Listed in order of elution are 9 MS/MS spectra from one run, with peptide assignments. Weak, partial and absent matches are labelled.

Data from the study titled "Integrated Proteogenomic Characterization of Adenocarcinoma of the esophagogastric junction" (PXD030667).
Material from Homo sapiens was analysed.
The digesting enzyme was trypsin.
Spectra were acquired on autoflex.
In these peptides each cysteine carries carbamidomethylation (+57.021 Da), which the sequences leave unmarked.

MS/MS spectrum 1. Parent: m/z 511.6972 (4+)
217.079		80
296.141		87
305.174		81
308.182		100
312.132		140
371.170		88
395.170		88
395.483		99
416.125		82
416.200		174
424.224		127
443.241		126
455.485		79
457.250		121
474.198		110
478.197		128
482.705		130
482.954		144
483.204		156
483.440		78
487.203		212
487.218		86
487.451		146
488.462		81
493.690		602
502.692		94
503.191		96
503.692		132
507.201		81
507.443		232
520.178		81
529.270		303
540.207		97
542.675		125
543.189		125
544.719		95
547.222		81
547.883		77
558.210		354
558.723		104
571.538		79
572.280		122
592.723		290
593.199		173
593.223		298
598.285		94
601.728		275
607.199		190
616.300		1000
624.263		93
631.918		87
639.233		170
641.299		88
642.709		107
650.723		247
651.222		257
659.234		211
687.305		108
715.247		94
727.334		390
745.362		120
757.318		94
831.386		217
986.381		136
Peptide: GRKDDDS(ph)DDESQSSHTGK
How sure: fairly high
Marked peaks:
  217.079 ES internal
  416.200 y8 2+
  424.224 y4-H2O
  457.250 b4
  487.203 precursor-H3PO4 4+
  487.451 precursor-H3PO4 4+ isotope
  493.690 b9-H3PO4 2+
  507.201 precursor-H2O 4+
  507.443 precursor-NH3 4+
  529.270 y5
  542.675 b9 2+
  558.210 b10-H3PO4 2+
  572.280 b5
  598.285 y6-H2O
  601.728 b11-H3PO4 2+
  607.199 b10 2+
  616.300 y6
  650.723 b11 2+
  651.222 b11 2+ isotope
  687.305 b6
  727.334 y7-NH3
  831.386 y8
  986.381 b9-H3PO4

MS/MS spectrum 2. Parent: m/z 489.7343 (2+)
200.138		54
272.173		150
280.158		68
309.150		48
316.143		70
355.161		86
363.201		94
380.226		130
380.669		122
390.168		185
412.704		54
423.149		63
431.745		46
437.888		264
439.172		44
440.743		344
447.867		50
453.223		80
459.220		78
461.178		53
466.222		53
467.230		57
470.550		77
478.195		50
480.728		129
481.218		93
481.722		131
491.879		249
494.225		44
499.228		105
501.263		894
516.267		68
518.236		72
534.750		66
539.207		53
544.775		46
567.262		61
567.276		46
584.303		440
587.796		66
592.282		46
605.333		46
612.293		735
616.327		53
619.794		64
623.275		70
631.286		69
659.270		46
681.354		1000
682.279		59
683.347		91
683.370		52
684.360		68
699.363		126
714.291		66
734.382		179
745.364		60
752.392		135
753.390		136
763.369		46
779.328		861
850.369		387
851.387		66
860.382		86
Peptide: KAPT(ph)PQEK
How sure: high
Marked peaks:
  200.138 b2
  355.161 PQE internal
  380.226 b4-H3PO4
  390.168 y6 2+
  440.743 precursor-H3PO4 2+
  461.178 b4-NH3
  480.728 precursor-H2O 2+
  481.218 precursor-NH3 2+
  501.263 y4
  584.303 y5-H3PO4
  605.333 b6-H3PO4
  681.354 y6-H3PO4
  682.279 y5
  734.382 b7-H3PO4
  752.392 y7-H3PO4
  779.328 y6
  850.369 y7

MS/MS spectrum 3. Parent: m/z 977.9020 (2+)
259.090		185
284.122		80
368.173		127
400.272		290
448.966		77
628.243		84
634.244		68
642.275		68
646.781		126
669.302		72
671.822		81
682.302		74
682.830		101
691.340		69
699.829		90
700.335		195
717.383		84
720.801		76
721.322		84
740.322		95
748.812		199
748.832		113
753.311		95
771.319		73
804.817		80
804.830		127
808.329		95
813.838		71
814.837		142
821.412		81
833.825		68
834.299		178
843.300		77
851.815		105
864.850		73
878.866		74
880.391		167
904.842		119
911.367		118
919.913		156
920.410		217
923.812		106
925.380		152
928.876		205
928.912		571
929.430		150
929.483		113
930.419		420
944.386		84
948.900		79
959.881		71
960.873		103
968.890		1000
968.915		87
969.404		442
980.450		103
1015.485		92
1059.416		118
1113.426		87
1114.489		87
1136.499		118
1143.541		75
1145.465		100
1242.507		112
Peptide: EAEEGPTGASESQDS(ph)PRK
How sure: fairly high
Marked peaks:
  400.272 y3
  682.302 y5
  699.829 y14-H3PO4 2+
  740.322 y14-NH3 2+
  748.832 y14 2+
  753.311 b8-H2O
  771.319 b8
  804.830 y15-NH3 2+
  904.842 b17 2+
  911.367 b10-H2O
  928.912 precursor-H3PO4 2+
  968.890 precursor-H2O 2+
  969.404 precursor-NH3 2+
  1015.485 y9-H3PO4
  1143.541 y11-H3PO4
  1145.465 b12

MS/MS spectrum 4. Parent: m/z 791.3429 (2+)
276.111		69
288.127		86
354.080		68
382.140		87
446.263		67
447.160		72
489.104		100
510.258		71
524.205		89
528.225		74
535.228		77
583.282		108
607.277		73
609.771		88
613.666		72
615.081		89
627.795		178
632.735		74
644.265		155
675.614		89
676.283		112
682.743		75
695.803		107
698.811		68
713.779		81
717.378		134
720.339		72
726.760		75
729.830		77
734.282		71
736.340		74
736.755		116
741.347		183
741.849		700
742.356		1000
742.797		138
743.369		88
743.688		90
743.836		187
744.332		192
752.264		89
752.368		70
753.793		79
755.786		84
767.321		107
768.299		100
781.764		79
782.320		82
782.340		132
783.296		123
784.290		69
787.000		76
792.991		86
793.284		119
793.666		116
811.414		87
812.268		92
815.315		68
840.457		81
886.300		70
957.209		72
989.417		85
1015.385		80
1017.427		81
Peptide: SSHTAVS(ph)DPSSTPTK
How sure: low
Lower-ranked matches: S(ph)SHTAVSDPSSTPTK (very low)
The peaks do not settle the modification site.
Marked peaks, taking the likeliest candidate:
  446.263 y4
  583.282 b6
  695.803 y13-NH3 2+
  717.378 y7
  742.356 precursor-H3PO4 2+
  767.321 b8-H3PO4
  782.340 precursor-H2O 2+

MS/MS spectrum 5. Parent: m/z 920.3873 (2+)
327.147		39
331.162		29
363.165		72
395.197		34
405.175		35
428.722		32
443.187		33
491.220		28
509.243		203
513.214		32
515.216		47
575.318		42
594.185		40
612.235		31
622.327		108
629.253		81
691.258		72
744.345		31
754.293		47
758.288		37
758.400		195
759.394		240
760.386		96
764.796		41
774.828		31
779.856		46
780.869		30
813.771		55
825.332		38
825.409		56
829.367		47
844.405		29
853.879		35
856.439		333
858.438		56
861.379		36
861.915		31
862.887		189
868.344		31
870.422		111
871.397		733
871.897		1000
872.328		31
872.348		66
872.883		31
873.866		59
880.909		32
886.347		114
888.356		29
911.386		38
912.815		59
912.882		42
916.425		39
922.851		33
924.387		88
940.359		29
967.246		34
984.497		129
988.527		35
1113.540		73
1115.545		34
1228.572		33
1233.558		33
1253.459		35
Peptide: NS(ph)ATSADEQPHIGNYR
How sure: fairly high
Marked peaks:
  331.162 ATSA internal
  443.187 b5-H3PO4
  509.243 y4
  594.185 b6-H2O
  622.327 y5
  629.253 b7-H3PO4
  744.345 y13 2+
  758.288 b8-H3PO4
  759.394 y6
  779.856 y14 2+
  856.439 y7
  871.397 precursor-H3PO4 2+
  871.897 precursor-H3PO4 2+ isotope
  886.347 b9-H3PO4
  911.386 precursor-H2O 2+
  984.497 y8
  1113.540 y9
  1228.572 y10
  1233.558 b12-H3PO4

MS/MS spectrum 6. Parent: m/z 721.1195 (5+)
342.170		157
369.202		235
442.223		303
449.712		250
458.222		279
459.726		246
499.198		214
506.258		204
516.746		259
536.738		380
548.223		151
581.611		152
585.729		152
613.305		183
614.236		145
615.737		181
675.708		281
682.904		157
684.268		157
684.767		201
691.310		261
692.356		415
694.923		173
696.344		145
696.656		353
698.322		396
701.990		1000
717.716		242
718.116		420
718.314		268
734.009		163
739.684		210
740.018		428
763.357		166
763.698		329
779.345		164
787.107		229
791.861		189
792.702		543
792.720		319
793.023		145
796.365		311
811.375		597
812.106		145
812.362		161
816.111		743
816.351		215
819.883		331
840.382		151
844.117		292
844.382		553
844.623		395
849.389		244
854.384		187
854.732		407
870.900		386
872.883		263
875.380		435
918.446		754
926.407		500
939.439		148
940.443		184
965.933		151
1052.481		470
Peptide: NNLDRNS(ph)FEGSAIPEHPEFSTFNPESVHGHR
How sure: fairly high
Lower-ranked matches: NNLDRNSFEGS(ph)AIPEHPEFSTFNPESVHGHR (very low)
The peaks do not settle the modification site.
Marked peaks, taking the likeliest candidate:
  342.170 b3
  369.202 y3
  459.726 y8 2+
  506.258 y4
  516.746 y9 2+
  536.738 b9-H3PO4 2+
  585.729 b9 2+
  613.305 b5
  614.236 b10 2+
  684.268 b12-H2O 2+
  684.767 b12-NH3 2+
  692.356 y6
  701.990 y18 3+
  717.716 precursor-NH3 5+
  739.684 y19 3+
  740.018 y19 3+ isotope
  763.357 y20 3+
  763.698 y20 3+ isotope
  796.365 b7-H3PO4
  811.375 y22 3+
  854.384 y23 3+
  870.900 y15 2+
  918.446 y8
  939.439 y16 2+
  1052.481 y18 2+

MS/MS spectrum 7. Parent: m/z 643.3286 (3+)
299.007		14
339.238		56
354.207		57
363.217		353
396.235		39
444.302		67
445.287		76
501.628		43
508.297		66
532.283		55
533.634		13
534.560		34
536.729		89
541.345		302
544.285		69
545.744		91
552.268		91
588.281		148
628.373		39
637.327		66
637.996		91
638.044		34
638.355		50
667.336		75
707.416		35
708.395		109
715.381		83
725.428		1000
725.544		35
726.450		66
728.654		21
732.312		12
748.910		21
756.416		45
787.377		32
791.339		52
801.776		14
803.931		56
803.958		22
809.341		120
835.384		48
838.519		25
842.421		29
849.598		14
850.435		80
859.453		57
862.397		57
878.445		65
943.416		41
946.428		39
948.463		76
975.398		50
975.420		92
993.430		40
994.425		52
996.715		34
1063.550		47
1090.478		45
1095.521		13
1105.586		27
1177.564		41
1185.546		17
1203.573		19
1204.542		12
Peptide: DLSTS(ph)PKPSPIPSPVLGR
How sure: medium
Lower-ranked matches: DLS(ph)TSPKPSPIPSPVLGR (very low); DLST(ph)SPKPSPIPSPVLGR (very low)
The peaks do not settle the modification site.
Marked peaks, taking the likeliest candidate:
  354.207 y7-H2O 2+
  363.217 y7 2+
  536.729 b10-H2O 2+
  541.345 y5
  545.744 b10 2+
  628.373 y6
  637.327 precursor-H2O 3+
  707.416 y7-H2O
  708.395 y7-NH3
  725.428 y7
  756.416 y14 2+
  791.339 b7-H2O
  809.341 b7
  838.519 y8
  850.435 y16 2+
  975.420 b9-H2O
  993.430 b9
  1090.478 b10
  1105.586 b11-H3PO4
  1185.546 b11-H2O
  1203.573 b11

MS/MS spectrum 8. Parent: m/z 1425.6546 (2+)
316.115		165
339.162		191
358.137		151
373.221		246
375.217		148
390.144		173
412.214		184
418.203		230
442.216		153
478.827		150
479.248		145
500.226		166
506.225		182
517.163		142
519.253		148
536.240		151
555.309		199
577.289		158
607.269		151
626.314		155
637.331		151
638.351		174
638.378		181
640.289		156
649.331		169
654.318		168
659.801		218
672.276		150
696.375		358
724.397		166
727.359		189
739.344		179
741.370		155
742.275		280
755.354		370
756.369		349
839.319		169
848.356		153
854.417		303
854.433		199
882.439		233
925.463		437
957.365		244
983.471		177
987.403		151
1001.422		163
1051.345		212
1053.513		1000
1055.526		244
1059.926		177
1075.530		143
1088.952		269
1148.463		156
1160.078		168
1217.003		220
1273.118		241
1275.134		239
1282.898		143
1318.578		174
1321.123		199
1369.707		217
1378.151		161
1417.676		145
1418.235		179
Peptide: APSAGLEEVAQPESVDVITSQSDS(ph)PTR
How sure: medium
Lower-ranked matches: APSAGLEEVAQPESVDVITSQS(ph)DSPTR (very low)
The peaks do not settle the modification site.
Marked peaks, taking the likeliest candidate:
  373.221 y3
  626.314 b7
  727.359 a8
  742.275 y6
  755.354 b8
  854.433 b9
  925.463 b10
  957.365 y8
  1053.513 b11

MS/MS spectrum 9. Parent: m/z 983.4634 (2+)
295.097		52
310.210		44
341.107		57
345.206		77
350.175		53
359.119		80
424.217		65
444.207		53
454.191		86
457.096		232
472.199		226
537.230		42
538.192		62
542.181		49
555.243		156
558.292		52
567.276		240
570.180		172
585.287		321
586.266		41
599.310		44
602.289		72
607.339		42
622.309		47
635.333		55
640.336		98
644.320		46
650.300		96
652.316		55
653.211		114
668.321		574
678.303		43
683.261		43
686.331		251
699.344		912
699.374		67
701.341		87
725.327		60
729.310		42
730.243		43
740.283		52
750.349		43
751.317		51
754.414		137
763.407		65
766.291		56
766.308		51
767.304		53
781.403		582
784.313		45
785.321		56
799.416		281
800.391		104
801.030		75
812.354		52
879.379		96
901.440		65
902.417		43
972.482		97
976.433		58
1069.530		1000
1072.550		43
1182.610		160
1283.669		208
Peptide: SS(ph)SDLITLPATTPPCPTK
How sure: low
Lower-ranked matches: SSS(ph)DLITLPATTPPCPTK (very low); S(ph)SSDLITLPATTPPCPTK (very low)
The peaks do not settle the modification site.
Marked peaks, taking the likeliest candidate:
  359.119 b4-H3PO4
  457.096 b4
  472.199 b5-H3PO4
  542.181 a5
  570.180 b5
  585.287 b6-H3PO4
  602.289 y5
  683.261 b6
  686.331 b7-H3PO4
  699.344 y6
  766.308 b7-H2O
  784.313 b7
  799.416 b8-H3PO4
  800.391 y7
  879.379 b8-H2O
  901.440 y8
  972.482 y9
  976.433 b9-H2O
  1069.530 y10
  1182.610 y11
  1283.669 y12